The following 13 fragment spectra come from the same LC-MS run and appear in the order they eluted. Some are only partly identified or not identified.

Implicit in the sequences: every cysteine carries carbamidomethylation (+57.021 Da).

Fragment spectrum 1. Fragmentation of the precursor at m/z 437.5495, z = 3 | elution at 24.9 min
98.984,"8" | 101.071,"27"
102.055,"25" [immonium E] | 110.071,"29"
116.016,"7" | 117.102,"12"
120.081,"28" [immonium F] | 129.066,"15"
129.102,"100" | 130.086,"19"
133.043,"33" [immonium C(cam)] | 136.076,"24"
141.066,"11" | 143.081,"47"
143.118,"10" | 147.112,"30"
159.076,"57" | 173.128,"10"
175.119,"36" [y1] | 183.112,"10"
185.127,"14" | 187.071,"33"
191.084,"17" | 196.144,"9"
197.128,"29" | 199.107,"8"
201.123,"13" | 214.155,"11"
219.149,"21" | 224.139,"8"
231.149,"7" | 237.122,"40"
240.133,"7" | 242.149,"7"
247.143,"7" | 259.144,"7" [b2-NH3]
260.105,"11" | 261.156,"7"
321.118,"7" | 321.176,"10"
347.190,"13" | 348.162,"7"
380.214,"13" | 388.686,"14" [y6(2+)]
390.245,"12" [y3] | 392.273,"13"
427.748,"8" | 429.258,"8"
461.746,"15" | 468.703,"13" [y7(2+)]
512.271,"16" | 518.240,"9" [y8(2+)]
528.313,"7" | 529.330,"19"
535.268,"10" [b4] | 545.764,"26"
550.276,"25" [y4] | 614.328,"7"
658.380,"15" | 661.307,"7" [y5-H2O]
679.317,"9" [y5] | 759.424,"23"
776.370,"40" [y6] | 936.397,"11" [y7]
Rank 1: KFVCPECSKR
ID confidence: 99%
Runners-up: -
PTMs: only the fixed ones
Organism: Homo sapiens

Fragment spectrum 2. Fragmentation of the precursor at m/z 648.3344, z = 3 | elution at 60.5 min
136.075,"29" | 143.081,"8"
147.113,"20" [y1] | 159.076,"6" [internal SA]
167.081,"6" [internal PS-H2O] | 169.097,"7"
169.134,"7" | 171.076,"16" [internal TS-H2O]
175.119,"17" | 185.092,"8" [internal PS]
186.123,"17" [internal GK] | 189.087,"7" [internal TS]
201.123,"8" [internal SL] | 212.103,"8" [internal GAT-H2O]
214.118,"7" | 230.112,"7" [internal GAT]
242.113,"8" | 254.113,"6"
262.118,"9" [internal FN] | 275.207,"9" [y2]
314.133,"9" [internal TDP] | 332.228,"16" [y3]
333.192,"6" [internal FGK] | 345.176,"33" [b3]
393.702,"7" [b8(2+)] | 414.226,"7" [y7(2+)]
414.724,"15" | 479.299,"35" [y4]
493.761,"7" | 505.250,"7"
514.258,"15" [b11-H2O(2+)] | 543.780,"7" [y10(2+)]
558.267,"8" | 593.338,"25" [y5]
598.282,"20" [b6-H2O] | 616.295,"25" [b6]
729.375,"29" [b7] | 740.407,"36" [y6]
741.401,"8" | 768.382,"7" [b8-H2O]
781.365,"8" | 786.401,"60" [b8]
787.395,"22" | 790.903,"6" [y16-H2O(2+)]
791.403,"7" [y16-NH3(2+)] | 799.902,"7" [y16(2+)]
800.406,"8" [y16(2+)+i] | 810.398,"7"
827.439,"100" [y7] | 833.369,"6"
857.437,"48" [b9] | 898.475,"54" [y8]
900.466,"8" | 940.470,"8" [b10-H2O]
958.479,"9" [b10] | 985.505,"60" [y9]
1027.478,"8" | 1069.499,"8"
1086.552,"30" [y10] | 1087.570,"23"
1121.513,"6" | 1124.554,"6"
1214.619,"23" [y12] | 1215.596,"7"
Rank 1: KTDPSSLGATSASFNFGKK
ID confidence: 99%
Runners-up: -
PTMs: none
Organism: Homo sapiens

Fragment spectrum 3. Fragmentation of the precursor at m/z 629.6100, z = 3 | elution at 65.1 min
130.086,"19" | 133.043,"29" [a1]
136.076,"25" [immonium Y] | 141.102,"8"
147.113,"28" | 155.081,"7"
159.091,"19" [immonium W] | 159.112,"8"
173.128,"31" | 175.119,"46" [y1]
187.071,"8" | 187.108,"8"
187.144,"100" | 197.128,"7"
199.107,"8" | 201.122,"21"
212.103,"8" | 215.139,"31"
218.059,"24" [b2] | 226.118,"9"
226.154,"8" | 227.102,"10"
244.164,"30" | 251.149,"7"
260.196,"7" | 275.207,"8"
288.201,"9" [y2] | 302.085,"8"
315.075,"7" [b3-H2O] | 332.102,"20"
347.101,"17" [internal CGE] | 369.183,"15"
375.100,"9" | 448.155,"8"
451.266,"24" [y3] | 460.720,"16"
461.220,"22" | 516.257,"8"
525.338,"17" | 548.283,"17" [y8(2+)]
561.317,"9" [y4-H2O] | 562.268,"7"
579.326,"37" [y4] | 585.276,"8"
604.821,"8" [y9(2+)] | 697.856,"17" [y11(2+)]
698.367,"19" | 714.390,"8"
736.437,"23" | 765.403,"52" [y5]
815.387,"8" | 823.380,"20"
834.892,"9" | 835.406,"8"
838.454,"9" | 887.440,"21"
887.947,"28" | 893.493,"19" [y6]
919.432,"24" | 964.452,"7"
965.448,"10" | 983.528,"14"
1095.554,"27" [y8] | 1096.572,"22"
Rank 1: CGN(deam)CGEISDKWQYIR
ID confidence: 55%
Runners-up: CGNCGEISDKWQYIR via the M+1 peak, 45%
The extra dalton could be deamidation or an isotope peak.
Organism: Homo sapiens

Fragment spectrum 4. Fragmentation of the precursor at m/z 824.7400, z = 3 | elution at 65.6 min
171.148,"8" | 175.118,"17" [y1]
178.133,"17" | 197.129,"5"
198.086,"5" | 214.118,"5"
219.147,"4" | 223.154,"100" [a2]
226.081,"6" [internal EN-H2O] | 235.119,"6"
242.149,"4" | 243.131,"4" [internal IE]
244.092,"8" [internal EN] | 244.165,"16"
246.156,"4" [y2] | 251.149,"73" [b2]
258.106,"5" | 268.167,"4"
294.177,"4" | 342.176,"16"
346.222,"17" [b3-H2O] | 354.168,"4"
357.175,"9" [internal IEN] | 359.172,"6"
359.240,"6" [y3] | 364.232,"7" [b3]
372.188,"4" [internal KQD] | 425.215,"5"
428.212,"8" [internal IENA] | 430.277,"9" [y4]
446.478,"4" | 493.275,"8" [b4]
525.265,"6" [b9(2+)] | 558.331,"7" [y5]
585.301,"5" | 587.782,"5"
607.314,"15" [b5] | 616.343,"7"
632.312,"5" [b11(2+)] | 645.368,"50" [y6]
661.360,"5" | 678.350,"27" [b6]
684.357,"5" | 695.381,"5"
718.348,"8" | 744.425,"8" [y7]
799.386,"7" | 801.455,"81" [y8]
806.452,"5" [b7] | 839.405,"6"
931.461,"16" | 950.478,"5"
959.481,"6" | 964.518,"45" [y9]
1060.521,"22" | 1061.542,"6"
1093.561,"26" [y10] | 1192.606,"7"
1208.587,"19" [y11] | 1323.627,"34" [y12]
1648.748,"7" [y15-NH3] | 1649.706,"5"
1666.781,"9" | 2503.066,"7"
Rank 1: HIIENAKQDVDDEYGVSQALAR via the M+1 peak
ID confidence: 85%
Runners-up: something else, 15%
PTMs: none
Organism: Homo sapiens

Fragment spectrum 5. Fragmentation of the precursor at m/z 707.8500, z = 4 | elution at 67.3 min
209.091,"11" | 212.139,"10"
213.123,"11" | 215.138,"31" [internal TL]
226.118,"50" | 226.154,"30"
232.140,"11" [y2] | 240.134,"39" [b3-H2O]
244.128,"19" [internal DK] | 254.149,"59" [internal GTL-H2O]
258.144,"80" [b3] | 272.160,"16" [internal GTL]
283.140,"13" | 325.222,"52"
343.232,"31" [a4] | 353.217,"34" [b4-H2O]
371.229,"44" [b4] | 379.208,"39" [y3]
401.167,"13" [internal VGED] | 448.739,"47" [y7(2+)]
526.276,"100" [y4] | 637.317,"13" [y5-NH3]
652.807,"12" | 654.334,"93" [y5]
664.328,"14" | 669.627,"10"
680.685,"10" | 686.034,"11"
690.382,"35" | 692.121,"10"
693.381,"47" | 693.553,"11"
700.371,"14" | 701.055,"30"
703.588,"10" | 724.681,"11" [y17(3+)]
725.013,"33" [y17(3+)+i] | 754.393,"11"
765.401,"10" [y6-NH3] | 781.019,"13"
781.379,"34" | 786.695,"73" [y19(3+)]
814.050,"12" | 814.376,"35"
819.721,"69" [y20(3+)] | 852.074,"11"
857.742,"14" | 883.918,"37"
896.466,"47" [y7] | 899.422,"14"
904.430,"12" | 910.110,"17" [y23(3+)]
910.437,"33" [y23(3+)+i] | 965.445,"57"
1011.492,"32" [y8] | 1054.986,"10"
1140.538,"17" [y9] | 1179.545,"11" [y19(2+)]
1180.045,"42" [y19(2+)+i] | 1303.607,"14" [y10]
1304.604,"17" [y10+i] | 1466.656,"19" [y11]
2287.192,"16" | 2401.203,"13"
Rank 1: VGTLVGEDKYGNKYYEDNKQFFGR via the M+1 peak
ID confidence: 45%
Runners-up: VGTLVGEDKYGN(deam)KYYEDNKQFFGR, 45%
The extra dalton could be deamidation or an isotope peak.
Organism: Homo sapiens

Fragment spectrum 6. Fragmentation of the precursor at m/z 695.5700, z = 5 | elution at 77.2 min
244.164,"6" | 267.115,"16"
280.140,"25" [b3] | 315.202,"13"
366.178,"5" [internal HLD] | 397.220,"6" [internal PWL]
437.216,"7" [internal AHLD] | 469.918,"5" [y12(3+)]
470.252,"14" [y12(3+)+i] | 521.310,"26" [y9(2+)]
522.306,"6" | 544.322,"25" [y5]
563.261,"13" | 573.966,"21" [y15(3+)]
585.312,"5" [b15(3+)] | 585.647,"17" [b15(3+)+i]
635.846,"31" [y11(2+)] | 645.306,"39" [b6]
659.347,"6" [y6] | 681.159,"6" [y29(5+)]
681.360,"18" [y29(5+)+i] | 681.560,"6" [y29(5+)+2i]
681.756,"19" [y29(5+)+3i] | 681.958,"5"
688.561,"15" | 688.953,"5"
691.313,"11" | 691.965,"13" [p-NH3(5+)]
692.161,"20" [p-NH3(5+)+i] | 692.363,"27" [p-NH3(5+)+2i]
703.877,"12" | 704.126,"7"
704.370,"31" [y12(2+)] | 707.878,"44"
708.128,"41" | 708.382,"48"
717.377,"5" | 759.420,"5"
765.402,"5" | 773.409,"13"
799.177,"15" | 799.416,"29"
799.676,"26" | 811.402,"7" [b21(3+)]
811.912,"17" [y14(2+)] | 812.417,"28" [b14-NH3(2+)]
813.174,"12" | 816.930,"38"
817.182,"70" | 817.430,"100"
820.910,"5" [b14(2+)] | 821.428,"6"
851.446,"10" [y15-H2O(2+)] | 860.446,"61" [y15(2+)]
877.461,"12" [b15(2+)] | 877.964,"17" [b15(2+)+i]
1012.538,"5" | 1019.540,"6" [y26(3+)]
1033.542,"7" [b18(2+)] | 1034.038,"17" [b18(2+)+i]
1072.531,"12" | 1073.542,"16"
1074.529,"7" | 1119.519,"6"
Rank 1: AHAHLDTGRREPWLLPSQHNDIIRDALGQR via the M+1 peak
ID confidence: 90%
Runners-up: -
PTMs: none
Organism: Homo sapiens

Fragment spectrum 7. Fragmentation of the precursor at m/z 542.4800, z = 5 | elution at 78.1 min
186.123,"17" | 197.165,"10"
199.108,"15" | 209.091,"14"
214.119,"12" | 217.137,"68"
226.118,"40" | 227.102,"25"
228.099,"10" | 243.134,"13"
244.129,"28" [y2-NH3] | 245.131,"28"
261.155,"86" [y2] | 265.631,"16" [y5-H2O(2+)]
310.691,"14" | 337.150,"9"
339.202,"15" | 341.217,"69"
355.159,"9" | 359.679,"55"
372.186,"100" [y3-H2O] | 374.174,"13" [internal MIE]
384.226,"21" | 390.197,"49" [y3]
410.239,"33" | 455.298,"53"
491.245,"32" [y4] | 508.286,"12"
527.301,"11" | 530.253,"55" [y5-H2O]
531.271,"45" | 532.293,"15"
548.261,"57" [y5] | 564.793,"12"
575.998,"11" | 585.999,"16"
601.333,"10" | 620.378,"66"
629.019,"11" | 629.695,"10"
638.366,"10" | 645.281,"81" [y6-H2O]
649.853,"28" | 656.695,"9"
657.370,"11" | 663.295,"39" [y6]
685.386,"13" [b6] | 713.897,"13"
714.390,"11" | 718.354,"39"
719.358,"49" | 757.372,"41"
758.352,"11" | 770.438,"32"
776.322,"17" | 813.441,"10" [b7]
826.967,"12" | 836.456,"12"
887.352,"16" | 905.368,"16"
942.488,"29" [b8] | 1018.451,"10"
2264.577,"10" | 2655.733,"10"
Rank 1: (carb)-KLSVVDQEKVDKFMIELDGTENK
ID confidence: 90%
Runners-up: -
PTMs: carbamylation on the N-terminus
Organism: Homo sapiens

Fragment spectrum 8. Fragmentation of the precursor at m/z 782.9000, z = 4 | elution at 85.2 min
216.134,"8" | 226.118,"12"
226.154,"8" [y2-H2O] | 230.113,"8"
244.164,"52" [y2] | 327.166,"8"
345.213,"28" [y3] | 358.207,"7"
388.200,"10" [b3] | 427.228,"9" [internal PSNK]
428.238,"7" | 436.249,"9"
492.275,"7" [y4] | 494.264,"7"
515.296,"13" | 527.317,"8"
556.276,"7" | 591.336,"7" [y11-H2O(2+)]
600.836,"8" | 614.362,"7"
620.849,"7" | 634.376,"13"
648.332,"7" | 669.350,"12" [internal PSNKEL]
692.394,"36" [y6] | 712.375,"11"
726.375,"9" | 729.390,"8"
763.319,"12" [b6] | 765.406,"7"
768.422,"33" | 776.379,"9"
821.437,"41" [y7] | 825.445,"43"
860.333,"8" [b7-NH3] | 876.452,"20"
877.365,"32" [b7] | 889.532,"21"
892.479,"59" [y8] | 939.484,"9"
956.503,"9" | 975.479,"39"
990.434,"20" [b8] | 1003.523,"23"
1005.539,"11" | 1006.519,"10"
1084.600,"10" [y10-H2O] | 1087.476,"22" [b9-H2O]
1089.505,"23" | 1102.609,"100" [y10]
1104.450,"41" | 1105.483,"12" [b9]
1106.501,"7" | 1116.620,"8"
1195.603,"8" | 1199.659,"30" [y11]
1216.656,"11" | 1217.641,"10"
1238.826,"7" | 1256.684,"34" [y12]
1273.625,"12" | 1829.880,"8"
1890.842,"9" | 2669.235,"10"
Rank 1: KCVSCQNLN(deam)PSNKELVGPPLAETVFTPK
ID confidence: 90%
Runners-up: KCVSCQNLNPSN(deam)KELVGPPLAETVFTPK, 5%
Localization is not certain.
PTMs: deamidation on N9
Organism: Homo sapiens
Further peaks fit a co-eluting peptide: KTQPYDVYDQVEFDVPVGSR/3 at m/z 781.38, with 358.207 is b3, 614.362 is y6, 729.390 is y7, 876.452 is y8

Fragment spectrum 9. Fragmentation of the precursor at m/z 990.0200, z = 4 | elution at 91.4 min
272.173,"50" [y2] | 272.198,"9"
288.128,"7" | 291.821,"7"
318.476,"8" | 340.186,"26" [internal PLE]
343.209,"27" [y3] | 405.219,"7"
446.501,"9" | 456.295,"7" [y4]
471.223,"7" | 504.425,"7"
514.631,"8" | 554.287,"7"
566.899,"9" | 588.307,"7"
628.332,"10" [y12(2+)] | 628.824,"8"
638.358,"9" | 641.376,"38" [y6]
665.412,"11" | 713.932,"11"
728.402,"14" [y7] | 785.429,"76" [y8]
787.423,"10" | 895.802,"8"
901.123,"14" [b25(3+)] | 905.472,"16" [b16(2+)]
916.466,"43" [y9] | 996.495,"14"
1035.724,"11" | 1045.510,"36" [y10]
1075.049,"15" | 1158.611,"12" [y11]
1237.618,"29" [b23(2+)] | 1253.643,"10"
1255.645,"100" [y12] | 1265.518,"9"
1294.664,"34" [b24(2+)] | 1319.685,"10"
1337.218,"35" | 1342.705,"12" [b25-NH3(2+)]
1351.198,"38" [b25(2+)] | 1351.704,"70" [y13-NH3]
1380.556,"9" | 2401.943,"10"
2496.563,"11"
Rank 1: NSSQEPRPTLSNTIQRPQLGPTANLPLEMGSGQLAPR via the M+1 peak
ID confidence: 90%
Runners-up: -
PTMs: none
Organism: Homo sapiens

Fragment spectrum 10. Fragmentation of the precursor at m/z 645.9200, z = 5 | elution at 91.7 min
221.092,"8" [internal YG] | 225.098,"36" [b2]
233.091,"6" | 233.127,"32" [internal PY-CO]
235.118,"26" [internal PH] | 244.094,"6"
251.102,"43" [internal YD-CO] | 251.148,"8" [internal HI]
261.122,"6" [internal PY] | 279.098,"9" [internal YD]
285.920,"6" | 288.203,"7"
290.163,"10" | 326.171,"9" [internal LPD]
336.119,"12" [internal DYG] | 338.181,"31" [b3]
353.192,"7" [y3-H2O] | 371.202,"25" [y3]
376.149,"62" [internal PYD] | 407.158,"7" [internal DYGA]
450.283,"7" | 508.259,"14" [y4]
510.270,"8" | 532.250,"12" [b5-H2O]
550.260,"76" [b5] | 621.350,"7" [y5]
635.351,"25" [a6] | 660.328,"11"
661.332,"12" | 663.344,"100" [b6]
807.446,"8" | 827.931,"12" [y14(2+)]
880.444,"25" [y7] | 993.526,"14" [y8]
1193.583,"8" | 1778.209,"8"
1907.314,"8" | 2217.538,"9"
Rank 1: HSLPDLPYDYGALEPHIN(deam)AQIMQLHHSK
ID confidence: 50%
Runners-up: HSLPDLPYDYGALEPHINAQ(deam)IMQLHHSK, 40%; something else, 10%
Localization is not certain.
Organism: Homo sapiens

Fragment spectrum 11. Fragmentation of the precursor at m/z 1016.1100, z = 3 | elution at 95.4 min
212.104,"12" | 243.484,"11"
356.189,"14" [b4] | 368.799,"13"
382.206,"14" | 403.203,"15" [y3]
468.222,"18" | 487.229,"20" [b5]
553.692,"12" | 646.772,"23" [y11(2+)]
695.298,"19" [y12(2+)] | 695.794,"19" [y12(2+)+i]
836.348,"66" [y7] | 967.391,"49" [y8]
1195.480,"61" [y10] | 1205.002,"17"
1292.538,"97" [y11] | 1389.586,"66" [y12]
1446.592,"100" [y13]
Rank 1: GAINMGDAFSPAPAGN(deam)QGPPPMMGMNMNNR
ID confidence: 45%
Runners-up: GAINMGDAFSPAPAGNQGPPPMMGMNMNNR via the M+1 peak, 20%; GAINMGDAFSPAPAGNQ(deam)GPPPMMGMNMNNR, 20%
Organism: Homo sapiens

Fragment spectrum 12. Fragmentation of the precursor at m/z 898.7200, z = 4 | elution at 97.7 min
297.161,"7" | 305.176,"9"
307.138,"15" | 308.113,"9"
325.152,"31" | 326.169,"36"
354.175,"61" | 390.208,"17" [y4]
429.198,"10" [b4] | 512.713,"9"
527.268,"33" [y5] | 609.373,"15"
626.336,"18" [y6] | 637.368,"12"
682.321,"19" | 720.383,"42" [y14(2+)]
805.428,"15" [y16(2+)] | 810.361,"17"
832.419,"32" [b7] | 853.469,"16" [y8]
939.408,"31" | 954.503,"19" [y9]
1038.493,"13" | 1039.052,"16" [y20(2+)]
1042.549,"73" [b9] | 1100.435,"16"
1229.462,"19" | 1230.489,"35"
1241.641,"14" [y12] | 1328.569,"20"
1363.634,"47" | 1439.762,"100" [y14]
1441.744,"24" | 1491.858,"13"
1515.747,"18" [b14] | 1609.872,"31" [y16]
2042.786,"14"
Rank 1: LEGEFKQPIPASSMPQ(deam)QIGIPTSSLTQVVHSAGR
ID confidence: 35%
Runners-up: LEGEFKQPIPASSMPQQ(deam)IGIPTSSLTQVVHSAGR, 35%; LEGEFKQPIPASSMPQQIGIPTSSLTQVVHSAGR via the M+1 peak, 20%
Organism: Homo sapiens

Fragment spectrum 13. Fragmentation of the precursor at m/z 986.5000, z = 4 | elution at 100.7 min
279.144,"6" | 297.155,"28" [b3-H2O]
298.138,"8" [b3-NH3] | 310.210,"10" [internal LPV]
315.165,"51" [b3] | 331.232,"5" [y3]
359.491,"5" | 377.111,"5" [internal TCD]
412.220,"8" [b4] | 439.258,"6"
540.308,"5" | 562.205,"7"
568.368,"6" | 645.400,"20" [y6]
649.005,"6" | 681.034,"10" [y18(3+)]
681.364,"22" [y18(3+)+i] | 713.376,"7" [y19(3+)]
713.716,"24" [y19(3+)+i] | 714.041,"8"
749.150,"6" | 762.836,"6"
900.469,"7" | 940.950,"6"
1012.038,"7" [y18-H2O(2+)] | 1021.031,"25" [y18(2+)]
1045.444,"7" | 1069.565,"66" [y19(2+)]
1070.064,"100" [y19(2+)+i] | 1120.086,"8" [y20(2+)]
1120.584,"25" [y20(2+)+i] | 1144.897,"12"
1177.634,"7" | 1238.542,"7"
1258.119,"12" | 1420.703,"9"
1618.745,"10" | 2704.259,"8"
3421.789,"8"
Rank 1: NSLPVPVLETYNTCDTPPPLNNLTPYRDDGKEALK via the M+1 peak
ID confidence: 55%
Runners-up: something else, 45%

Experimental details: Material from Homo sapiens was analysed. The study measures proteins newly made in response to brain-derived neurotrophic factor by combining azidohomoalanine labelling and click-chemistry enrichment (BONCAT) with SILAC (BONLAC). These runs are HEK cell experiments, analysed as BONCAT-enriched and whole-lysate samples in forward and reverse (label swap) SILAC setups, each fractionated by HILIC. Experimental condition: material: cultured cells; fraction: HILIC fraction 13. The sample was digested using trypsin. The peptide ions were fragmented by HCD.